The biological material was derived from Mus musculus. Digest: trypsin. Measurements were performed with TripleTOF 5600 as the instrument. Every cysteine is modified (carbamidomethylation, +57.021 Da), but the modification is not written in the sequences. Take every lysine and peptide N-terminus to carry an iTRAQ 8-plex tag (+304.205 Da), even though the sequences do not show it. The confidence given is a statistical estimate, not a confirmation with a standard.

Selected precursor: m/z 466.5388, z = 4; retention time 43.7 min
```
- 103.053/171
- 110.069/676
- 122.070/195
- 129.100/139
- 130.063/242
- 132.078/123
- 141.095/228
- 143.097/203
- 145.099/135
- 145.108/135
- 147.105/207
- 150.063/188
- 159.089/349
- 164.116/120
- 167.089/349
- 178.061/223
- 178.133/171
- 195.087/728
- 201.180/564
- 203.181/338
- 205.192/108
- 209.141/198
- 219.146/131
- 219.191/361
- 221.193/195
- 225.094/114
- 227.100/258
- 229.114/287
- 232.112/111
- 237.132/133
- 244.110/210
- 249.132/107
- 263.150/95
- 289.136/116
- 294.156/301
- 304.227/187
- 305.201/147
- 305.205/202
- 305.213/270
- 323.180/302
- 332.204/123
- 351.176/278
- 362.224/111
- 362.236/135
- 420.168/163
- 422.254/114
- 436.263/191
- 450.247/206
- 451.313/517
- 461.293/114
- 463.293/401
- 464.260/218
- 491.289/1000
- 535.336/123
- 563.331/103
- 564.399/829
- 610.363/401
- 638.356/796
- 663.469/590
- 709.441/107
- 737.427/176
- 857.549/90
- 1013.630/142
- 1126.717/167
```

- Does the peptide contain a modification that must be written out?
  None.

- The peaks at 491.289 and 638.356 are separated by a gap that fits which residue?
  Between the peaks lies a gap of 147.067, matching phenylalanine (F), for which the residue mass is 147.068.

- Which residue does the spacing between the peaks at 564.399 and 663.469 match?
  The difference is 99.070, which corresponds to valine (V), residue mass 99.068.

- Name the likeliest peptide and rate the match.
  WFVLGVGHVIK - high

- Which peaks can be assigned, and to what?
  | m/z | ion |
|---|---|
| 110.069 | Imm-H |
| 159.089 | Imm-W |
| 294.156 | internal VGH |
| 305.213 | whole tag |
| 351.176 | internal GVGH |
| 451.313 | y1 |
| 463.293 | a1 |
| 491.289 | b1 |
| 564.399 | y2 |
| 610.363 | a2 |
| 638.356 | b2 |
| 663.469 | y3 |
| 709.441 | a3 |
| 737.427 | b3 |
| 857.549 | y5 |
| 1013.630 | y7 |
| 1126.717 | y8 |

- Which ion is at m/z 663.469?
  Ion y3 is the peak at m/z 663.469: the last 3 residues (VIK), charge 1+.

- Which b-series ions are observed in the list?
  b1, b2 and b3.

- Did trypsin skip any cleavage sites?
  The peptide contains none.